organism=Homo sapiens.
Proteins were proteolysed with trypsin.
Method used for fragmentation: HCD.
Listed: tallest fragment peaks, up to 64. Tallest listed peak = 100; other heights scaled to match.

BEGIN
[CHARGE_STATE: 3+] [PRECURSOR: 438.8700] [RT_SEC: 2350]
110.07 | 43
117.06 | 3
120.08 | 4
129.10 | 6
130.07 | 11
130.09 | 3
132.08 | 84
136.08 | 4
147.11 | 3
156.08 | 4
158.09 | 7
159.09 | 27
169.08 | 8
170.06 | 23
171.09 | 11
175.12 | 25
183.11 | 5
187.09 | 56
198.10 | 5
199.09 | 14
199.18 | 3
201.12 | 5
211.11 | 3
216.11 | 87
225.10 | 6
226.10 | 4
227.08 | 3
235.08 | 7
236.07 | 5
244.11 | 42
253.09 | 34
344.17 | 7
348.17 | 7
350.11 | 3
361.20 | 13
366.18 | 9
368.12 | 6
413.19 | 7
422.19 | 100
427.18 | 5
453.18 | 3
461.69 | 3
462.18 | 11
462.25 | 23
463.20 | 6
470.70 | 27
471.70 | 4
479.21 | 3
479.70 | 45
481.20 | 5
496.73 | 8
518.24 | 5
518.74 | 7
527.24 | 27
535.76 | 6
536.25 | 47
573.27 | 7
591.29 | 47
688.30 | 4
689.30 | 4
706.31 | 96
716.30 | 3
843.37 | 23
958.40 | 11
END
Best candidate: GWLN[Deamidated]HDETWR (confidence 0.99)
Modified residues: deamidation on N4
Theoretical neutral mass: 1313.5789 Da
Mass error: +7.0 ppm
From protein: DDB1- and CUL4-associated factor 12 (DCAF12, Q5T6F0)
Residues: 399-408
Precursor neutral mass: 1313.588 Da
Order taken from the database: G1-W2
Peaks accounted for: 110.07 immonium H; 158.09 y1-NH3; 159.09 immonium W; 175.12 y1; 216.11 a2; 225.10 int(N[Deamidated]H-CO); 226.10 b2-H2O; 244.11 b2; 253.09 int(N[Deamidated]H); 344.17 y2-NH3; 361.20 y2; 366.18 int(LN[Deamidated]H); 368.12 int(N[Deamidated]HD); 413.19 y6-H2O++; 422.19 y6++; 427.18 b7++; 462.25 y3; 470.70 y7-H2O++; 479.70 y7++; 481.20 int(LN[Deamidated]HD); 527.24 y8-H2O++; 536.25 y8++; 573.27 y4-H2O; 591.29 y4; 688.30 y5-H2O; 706.31 y5; 843.37 y6; 958.40 y7